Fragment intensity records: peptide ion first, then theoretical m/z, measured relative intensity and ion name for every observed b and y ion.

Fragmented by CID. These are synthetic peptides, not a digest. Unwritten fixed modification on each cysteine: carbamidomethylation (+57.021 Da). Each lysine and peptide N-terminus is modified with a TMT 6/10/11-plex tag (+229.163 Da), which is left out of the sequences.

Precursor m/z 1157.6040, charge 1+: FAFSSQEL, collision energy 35
	377.239 10 (b1)
	448.276 19 (b2)
	595.344 30 (b3)
	682.376 26 (b4)
	769.408 19 (b5)
	781.373 1 (y7)
	897.467 44 (b6)
	1026.509 100 (b7)

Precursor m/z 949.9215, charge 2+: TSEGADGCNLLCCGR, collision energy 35
	331.218 3 (b1)
	392.171 1 (y3)
	418.250 3 (b2)
	547.292 11 (b3)
	552.202 5 (y4)
	604.314 3 (b4)
	648.268 2 (y11(2+))
	665.286 4 (y5)
	675.351 5 (b5)
	676.779 2 (y12(2+))
	778.370 5 (y6)
	790.378 77 (b6)
	847.399 4 (b7)
	892.413 4 (y7)
	1007.430 3 (b8)
	1052.443 2 (y8)
	1109.465 100 (y9)
	1121.473 5 (b9)
	1224.492 6 (y10)
	1234.557 8 (b10)
	1295.529 2 (y11)
	1347.641 8 (b11)
	1352.550 19 (y12)
	1481.593 4 (y13)
	1507.672 4 (b12)
	1568.625 7 (y14)
	1724.724 3 (b14)

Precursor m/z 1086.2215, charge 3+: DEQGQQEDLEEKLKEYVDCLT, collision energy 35
	345.197 11 (b1)
	474.240 17 (b2)
	602.298 11 (b3)
	659.320 6 (b4)
	787.378 39 (b5)
	863.994 22 (y10(2+))
	915.437 11 (b6)
	928.516 22 (y11(2+))
	944.470 50 (b12(2+))
	1001.012 22 (b13(2+))
	1044.479 17 (b7)
	1049.579 44 (y13(2+))
	1107.092 11 (y14(2+))
	1159.506 100 (b8)
	1171.614 6 (y15(2+))
	1179.641 17 (b14(2+))
	1235.643 6 (y16(2+))
	1244.163 17 (b15(2+))
	1256.639 17 (y8)
	1272.591 11 (b9)
	1325.694 11 (b16(2+))
	1328.183 11 (y18(2+))
	1369.724 11 (y9)
	1375.229 11 (b17(2+))
	1401.633 22 (b10)
	1432.742 11 (b18(2+))
	1456.734 22 (y20(2+))
	1530.676 17 (b11)

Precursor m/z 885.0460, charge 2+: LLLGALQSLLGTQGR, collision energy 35
	343.254 36 (b1)
	360.199 2 (y3)
	456.338 49 (b2)
	461.247 3 (y4)
	518.268 22 (y5)
	569.422 39 (b3)
	572.328 7 (y11(2+))
	626.444 27 (b4)
	631.352 15 (y6)
	697.481 32 (b5)
	713.922 1 (y14(2+))
	744.436 7 (y7)
	810.565 32 (b6)
	831.468 41 (y8)
	938.624 24 (b7)
	959.527 18 (y9)
	1025.656 11 (b8)
	1072.611 29 (y10)
	1138.740 8 (b9)
	1143.648 18 (y11)
	1200.670 100 (y12)
	1251.824 22 (b10)
	1308.845 2 (b11)
	1313.754 52 (y13)
	1409.893 4 (b12)
	1426.838 31 (y14)
	1537.952 2 (b13)

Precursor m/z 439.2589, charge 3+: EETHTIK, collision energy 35
	295.707 3 (y3(2+))
	359.213 9 (b1)
	363.685 47 (b4(2+))
	364.237 28 (y4(2+))
	376.276 66 (y1)
	414.208 55 (b5(2+))
	414.761 100 (y5(2+))
	470.750 12 (b6(2+))
	479.282 3 (y6(2+))
	488.255 96 (b2)
	489.360 92 (y2)
	589.303 39 (b3)
	590.407 84 (y3)
	726.362 9 (b4)
	727.466 4 (y4)

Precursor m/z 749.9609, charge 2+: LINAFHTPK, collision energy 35
	343.254 15 (b1)
	376.276 31 (y1)
	429.755 1 (y5(2+))
	456.338 16 (b2)
	463.276 1 (b6(2+))
	473.328 100 (y2)
	513.800 2 (b7(2+))
	522.295 2 (y7(2+))
	562.327 1 (b8(2+))
	570.381 23 (b3)
	574.376 27 (y3)
	578.837 6 (y8(2+))
	641.418 27 (b4)
	711.435 26 (y4)
	788.487 38 (b5)
	858.503 16 (y5)
	925.546 38 (b6)
	929.541 12 (y6)
	1026.593 46 (b7)
	1043.583 18 (y7)
	1123.646 4 (b8)
	1156.668 12 (y8)

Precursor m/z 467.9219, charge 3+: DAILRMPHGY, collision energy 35
	182.081 4 (y1)
	239.103 12 (y2)
	345.197 5 (b1)
	376.162 3 (y3)
	399.755 17 (b5(2+))
	416.234 2 (b2)
	513.802 25 (b7(2+))
	529.318 13 (b3)
	582.331 100 (b8(2+))
	604.255 1 (y5)
	610.842 11 (b9(2+))
	642.402 1 (b4)